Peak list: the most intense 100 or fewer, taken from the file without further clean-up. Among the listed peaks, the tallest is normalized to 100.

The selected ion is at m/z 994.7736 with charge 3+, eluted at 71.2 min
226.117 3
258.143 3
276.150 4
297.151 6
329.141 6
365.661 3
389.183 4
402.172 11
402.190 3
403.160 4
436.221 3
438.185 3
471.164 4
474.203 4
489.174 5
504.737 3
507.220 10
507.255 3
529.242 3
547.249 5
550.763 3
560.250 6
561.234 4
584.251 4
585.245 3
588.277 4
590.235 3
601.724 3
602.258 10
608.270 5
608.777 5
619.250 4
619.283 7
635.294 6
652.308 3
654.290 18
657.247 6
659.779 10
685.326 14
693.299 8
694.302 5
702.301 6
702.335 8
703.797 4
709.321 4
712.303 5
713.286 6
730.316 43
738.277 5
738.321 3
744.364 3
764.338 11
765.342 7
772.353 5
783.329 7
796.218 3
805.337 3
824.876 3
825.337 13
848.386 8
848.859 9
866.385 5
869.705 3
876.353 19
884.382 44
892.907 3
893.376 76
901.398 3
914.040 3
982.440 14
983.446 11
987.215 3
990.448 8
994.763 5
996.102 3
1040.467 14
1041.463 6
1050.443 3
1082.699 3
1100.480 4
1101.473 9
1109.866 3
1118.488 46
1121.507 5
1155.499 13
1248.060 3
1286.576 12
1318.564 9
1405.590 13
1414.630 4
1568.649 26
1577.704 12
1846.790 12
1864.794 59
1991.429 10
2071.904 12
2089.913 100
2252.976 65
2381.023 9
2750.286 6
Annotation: PQ internal at 226.117, y_2-H2O at 258.143, y_2 at 276.150, b_3 at 329.141, QYP internal at 389.183, EC[Carbamidomethyl]L internal at 403.160, b_4-H2O at 471.164, AEC[Carbamidomethyl]L internal at 474.203, b_4 at 489.174, y_4 at 507.220, PAQYS internal at 547.249, b_5-H2O at 584.251, b_5 at 602.258, y_5 at 654.290, y_11^2 at 659.779, PQPAQY internal at 685.326, b_6-H2O at 712.303, b_6-NH3 at 713.286, b_6 at 730.316, y_6 at 783.329, y_14^2 at 848.859, b_7-NH3 at 876.353, y_7 at 884.382, b_7 at 893.376, p^3 at 994.763, y_9 at 1040.467, y_9+i at 1041.463, b_9-H2O at 1100.480, b_9-NH3 at 1101.473, b_9 at 1118.488, y_10 at 1155.499, b_11 at 1286.576, y_11 at 1318.564, y_12 at 1405.590, b_12 at 1414.630, y_13 at 1568.649, b_13 at 1577.704, y_16-H2O at 1846.790, y_16 at 1864.794, y_18-H2O at 2071.904, y_18 at 2089.913, y_19 at 2252.976, y_20 at 2381.023
Candidates, best first: {"QAEC[Carbamidomethyl]LQYPQPAQYSYDGVTEFC[Carbamidomethyl]AEK": "99%"}
Formula: C130H188N32O45S2
Monoisotopic mass: 2981.2848 Da
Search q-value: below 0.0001
Observed mass: 2981.299 Da

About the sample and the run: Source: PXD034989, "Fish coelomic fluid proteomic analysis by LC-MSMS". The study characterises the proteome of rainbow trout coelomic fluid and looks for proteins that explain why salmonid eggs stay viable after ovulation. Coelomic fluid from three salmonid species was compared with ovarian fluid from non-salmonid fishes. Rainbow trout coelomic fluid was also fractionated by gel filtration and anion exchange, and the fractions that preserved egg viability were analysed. Digested with trypsin. Measurements were performed with timsTOF Pro as the instrument.